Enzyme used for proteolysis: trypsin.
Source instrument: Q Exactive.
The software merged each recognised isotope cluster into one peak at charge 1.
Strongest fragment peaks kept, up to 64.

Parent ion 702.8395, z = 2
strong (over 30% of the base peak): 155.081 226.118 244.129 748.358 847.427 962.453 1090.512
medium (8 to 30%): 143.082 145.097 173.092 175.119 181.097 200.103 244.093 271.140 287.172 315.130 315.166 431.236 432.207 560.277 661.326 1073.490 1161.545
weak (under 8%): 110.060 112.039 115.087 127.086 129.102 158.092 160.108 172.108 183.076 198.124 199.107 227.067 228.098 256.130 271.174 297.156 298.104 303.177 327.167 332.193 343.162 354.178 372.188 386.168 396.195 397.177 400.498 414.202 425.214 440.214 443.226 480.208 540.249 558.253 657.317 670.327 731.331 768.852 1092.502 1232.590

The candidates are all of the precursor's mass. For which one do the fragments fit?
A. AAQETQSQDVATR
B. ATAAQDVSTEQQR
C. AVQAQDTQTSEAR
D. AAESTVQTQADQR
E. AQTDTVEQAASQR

Option: B; peptide: ATAAQDVSTEQQR. b and y ions matched to peaks: 3 for A, 17 for B, 1 for C, 3 for D and 3 for E.

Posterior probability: 99%
Peaks accounted for: b3-18 226.118 | y6 748.358 | y8 962.453 | b2-18 155.081 | y7 847.427 | y9 1090.512 | b3 244.129 | y5 661.326 | b2 173.092 | b4 315.166 | y10 1161.545 | y4 560.277 | y9-17 1073.490 | y1 175.119 | internal-AA 143.082 | internal-AQ 200.103 | internal-QD 244.093 | a2 145.097 | internal-AAQ 271.140 | y3 431.236 | internal-AQD 315.130 | a4 287.172 | internal-AA-28 115.087 | internal-EQQ 386.168 | y11 1232.590 | y2 303.177 | b5-18 425.214 | b4-18 297.156 | y6-17 731.331 | b6 558.253 | internal-TAAQ 372.188 | y1-17 158.092 | b5 443.226 | internal-QDV 343.162 | b7 657.317 | internal-AQ-28 172.108